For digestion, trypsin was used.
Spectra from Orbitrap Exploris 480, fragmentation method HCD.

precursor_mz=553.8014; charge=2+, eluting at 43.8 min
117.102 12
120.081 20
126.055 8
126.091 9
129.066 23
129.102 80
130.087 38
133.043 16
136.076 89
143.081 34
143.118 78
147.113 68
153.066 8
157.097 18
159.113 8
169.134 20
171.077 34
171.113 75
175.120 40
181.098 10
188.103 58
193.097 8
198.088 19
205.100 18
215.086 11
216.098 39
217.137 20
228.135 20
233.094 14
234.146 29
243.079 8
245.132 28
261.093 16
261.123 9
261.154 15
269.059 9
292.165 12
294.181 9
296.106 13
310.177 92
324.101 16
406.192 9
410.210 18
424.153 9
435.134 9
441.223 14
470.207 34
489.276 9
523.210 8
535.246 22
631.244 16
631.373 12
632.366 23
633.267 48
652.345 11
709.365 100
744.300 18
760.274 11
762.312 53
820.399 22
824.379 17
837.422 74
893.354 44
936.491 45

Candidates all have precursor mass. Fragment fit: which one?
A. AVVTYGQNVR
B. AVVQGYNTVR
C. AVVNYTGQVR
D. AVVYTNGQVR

Pick B, AVVQGYNTVR. Matched b and y ions per candidate: 4 for A, 7 for B, 4 for C and 4 for D.

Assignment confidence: almost certain
Annotated peaks: y6 709.365 | immonium Y 136.076 | a2 143.118 | b2 171.113 | y7 837.422 | y8 936.491 | y1 175.120 | y7-NH3 820.399 | y7-H2O^2 410.210 | y5 652.345 | y4 489.276
Likely interfering peptide: NTMEYC[+57.0215]YK [z=2] - y1 147.113 | b2 216.098 | y2 310.177 | y3 470.207 | y4 633.267 | y5 762.312 | y6 893.354